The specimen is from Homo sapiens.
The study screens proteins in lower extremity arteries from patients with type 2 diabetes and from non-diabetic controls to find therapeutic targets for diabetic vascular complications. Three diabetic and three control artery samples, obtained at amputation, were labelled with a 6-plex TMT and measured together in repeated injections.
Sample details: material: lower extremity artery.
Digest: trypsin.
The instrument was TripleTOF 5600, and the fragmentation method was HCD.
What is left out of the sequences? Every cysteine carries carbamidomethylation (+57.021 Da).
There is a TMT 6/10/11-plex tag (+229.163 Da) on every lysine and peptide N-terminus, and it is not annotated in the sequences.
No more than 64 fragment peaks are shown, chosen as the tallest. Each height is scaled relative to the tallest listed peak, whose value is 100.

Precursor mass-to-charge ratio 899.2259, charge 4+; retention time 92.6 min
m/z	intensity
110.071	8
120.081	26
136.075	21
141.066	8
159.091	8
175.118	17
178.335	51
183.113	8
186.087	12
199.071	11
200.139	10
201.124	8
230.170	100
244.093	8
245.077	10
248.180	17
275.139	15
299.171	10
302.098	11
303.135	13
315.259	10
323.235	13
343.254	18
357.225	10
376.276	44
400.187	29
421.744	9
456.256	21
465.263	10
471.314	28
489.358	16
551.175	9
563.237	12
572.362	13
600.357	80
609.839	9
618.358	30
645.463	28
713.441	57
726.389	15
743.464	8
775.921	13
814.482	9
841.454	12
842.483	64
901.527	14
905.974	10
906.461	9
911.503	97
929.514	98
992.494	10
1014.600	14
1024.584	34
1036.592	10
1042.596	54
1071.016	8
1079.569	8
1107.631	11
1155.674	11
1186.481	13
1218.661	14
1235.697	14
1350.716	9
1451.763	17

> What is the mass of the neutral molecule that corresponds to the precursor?
Neutral mass = 4 × (m/z − 1.00728) = 3592.874 Da.

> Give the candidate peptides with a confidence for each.
LQELESLIANLGTGDEMVTDQAFEDRLK, probability 0.99

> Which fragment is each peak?
imm. F (120.081) | int SL-H2O (183.113) | int AN (186.087) | int SL (201.124) | tag ion (230.170) | int DQ (244.093) | int DE (245.077) | int IAN (299.171) | int GDE (302.098) | a1 (315.259) | y3++ (323.235) | b1 (343.254) | y1 (376.276) | b2 (471.314) | y2 (489.358) | a3 (572.362) | b3 (600.357) | y8-NH3++ (609.839) | y8++ (618.358) | y3 (645.463) | b4 (713.441) | y10++ (726.389) | y4-NH3 (743.464) | y11++ (775.921) | y12++ (841.454) | b5 (842.483) | y13++ (905.974) | b6-H2O (911.503) | b6 (929.514) | a7 (1014.600) | b7-H2O (1024.584) | y6 (1036.592) | b7 (1042.596) | y17++ (1071.016) | y7 (1107.631) | b8 (1155.674) | y8-NH3 (1218.661) | y8 (1235.697) | y9 (1350.716) | y10 (1451.763)

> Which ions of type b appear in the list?
b1, b2, b3, b4, b5, b6, b7 and b8.

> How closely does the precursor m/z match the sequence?
The calculated value is m/z 899.2248, and the resulting error is +1.2 ppm.

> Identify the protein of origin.
Laminin subunit gamma-1 (LAMC1, P11047), residues 1049 to 1076.

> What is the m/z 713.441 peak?
The ion at m/z 713.441 is b4, corresponding to the first 4 residues (LQEL), charge 1+.